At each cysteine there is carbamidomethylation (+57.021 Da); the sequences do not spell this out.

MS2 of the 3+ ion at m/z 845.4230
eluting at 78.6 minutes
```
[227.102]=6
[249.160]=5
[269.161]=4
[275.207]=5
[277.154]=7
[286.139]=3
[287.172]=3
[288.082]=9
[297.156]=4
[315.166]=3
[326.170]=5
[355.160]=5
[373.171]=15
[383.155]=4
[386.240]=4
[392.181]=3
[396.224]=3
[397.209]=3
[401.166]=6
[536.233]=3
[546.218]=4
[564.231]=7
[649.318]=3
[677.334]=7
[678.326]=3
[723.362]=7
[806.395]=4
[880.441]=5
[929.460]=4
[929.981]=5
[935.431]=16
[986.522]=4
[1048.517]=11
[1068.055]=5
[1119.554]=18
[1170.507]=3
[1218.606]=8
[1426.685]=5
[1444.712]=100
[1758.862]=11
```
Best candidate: DN[Deamidated]GIYLVGGSIPEVAIEEGTEDKK (fairly confident, 95%)
Calculated monoisotopic mass: 2533.2435 Da
Share of listed intensity explained: 78%
Backbone bonds with an ion: 11 of 23
Protein match: CN hydrolase domain-containing protein (SMACR_06607, A0A8S8ZK34)
Residues: 144-167
Protein's organism: Sordaria macrospora
Precursor neutral mass: 2533.247 Da
Assigned peaks:
```
[227.102]=6 = internal PE
[249.160]=5 = internal IY-CO
[269.161]=4 = unknown
[275.207]=5 = y(2)
[277.154]=7 = internal IY
[286.139]=3 = internal N[Deamidated]GI
[287.172]=3 = unknown
[288.082]=9 = b(3)
[297.156]=4 = unknown
[315.166]=3 = internal GGSI
[326.170]=5 = internal PEV
[355.160]=5 = unknown
[373.171]=15 = a(4)
[383.155]=4 = b(4)-H2O
[386.240]=4 = unknown
[392.181]=3 = unknown
[396.224]=3 = unknown
[397.209]=3 = internal PEVA
[401.166]=6 = b(4)
[536.233]=3 = a(5)
[546.218]=4 = b(5)-H2O
[564.231]=7 = b(5)
[649.318]=3 = unknown
[677.334]=7 = unknown
[678.326]=3 = unknown
[723.362]=7 = unknown
[806.395]=4 = y(7)
[880.441]=5 = unknown
[929.460]=4 = unknown
[929.981]=5 = unknown
[935.431]=16 = y(8)
[986.522]=4 = unknown
[1048.517]=11 = y(9)
[1068.055]=5 = unknown
[1119.554]=18 = y(10)
[1170.507]=3 = unknown
[1218.606]=8 = y(11)
[1426.685]=5 = y(13)-H2O
[1444.712]=100 = y(13)
[1758.862]=11 = y(17)
```

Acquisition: Sample: Sordaria macrospora. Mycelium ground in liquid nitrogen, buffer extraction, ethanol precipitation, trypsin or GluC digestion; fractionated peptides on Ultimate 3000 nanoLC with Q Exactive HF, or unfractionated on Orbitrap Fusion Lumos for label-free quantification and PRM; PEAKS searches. The sample: strain: R19027 (wild type); genotype: wild type; genome: PRJNA391581; material: mycelium; time: 7 days; medium: BMM liquid medium; method: trypsin digestion, pH 8. Protein digestion was performed with trypsin.